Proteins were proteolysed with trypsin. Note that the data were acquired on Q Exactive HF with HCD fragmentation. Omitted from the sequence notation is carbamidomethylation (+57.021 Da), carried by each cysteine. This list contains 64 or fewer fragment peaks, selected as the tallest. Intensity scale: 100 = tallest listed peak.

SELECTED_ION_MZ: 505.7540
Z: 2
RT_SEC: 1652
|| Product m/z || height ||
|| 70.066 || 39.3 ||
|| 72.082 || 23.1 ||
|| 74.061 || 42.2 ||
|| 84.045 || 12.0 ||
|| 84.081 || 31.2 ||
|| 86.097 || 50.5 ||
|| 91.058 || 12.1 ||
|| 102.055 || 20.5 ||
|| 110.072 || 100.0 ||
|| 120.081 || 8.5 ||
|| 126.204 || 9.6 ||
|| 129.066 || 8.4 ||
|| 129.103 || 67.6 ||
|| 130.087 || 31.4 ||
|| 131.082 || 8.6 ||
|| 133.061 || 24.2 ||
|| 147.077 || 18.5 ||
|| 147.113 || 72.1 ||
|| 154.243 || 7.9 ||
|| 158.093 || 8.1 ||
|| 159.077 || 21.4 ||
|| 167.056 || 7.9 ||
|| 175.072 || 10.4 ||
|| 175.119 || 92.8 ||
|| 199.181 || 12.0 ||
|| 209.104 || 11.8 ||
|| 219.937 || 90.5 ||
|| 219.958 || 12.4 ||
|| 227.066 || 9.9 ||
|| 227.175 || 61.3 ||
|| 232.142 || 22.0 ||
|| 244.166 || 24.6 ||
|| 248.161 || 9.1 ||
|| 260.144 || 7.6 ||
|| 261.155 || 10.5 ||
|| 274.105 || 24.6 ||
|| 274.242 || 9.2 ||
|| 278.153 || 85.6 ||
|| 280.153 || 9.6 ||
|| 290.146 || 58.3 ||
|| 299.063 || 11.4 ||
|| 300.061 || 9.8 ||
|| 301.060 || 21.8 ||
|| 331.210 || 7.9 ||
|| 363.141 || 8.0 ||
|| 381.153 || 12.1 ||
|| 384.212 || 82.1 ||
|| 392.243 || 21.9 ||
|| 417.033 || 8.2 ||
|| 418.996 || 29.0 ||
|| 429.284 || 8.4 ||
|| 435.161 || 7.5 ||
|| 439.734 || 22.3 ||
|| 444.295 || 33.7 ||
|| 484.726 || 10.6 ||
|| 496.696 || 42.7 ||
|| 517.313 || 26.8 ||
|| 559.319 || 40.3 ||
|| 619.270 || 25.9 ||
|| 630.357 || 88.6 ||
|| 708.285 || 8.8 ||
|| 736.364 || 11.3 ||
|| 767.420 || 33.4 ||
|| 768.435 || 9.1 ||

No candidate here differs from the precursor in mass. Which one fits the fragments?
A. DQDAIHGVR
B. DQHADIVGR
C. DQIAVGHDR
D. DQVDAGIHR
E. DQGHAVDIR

Candidate B. Ion types: b and y; matched: 4 for A, 9 for B, 4 for C, 3 for D and 3 for E.

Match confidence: 99%
Peaks accounted for: {"72.082": "V immonium", "84.045": "Q-NH3 immonium", "86.097": "L/I immonium", "110.072": "H immonium", "158.093": "y1-NH3", "175.119": "y1", "227.066": "b2-NH3", "232.142": "y2", "331.210": "y3", "363.141": "b3-H2O", "381.153": "b3", "384.212": "y7++", "435.161": "b4-NH3", "439.734": "y8-NH3++", "444.295": "y4", "559.319": "y5", "630.357": "y6", "767.420": "y7"}